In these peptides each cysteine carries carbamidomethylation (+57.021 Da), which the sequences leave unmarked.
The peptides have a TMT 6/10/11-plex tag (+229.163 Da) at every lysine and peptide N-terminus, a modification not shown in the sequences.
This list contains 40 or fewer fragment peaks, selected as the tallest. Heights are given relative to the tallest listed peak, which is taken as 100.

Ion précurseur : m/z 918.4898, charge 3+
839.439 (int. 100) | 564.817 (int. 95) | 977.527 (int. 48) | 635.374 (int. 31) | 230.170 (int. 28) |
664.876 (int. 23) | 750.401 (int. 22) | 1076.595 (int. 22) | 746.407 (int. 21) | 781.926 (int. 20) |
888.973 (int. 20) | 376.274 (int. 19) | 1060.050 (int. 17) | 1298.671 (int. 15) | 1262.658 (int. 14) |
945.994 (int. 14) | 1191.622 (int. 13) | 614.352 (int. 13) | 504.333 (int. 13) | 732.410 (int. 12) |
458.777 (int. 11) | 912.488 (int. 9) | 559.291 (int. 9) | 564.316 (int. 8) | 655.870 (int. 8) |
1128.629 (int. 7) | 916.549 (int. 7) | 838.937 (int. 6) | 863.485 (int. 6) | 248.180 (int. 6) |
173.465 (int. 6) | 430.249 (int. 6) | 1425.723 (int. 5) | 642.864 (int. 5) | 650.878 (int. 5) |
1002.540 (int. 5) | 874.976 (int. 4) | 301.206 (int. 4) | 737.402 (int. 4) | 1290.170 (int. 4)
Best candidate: AEEKPDVTYADVGGLDMQK (confidence 99%)
PTMs: only the fixed ones
Mass error: -3.1 ppm
Cleavages seen: 16 of 18
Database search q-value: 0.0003
Protein: 26S proteasome regulatory subunit 6B homolog (CTHT_0016320, G0S283)
Position in protein: 155-173
Protein's organism: Chaetomium thermophilum
Residues the ladder does not order: P5-D6
Fragment matches:
whole tag: 230.17
b1+: 301.21
y1+: 376.27
b2+: 430.25
b4++: 458.78
y2+: 504.33
b3+: 559.29
b6++: 564.82
b7++: 614.35
y3+: 635.37
b8-H2O++: 655.87
b8++: 664.88
b9-H2O++: 737.40
b9++: 746.41
y4+: 750.40
b10++: 781.93
b11++: 839.44
y5+: 863.49
b12++: 888.97
p-H2O+++: 912.49
b4+: 916.55
b14++: 945.99
y7+: 977.53
b15++: 1002.54
b16++: 1060.05
y8+: 1076.60
b6+: 1128.63
y9+: 1191.62
y10+: 1262.66
y11+: 1425.72

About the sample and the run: Sample source (organism): Thermochaetoides thermophila. Recorded for this sample: strain: CGMCC 3.17990; material: mycelium; medium: CCM medium; time: 3 days growth; temperature: 30, 50 and 55 °C mixed in one TMT set; fraction: 11. Enzyme used for proteolysis: trypsin. Instrument = Q Exactive Plus; fragmentation = HCD.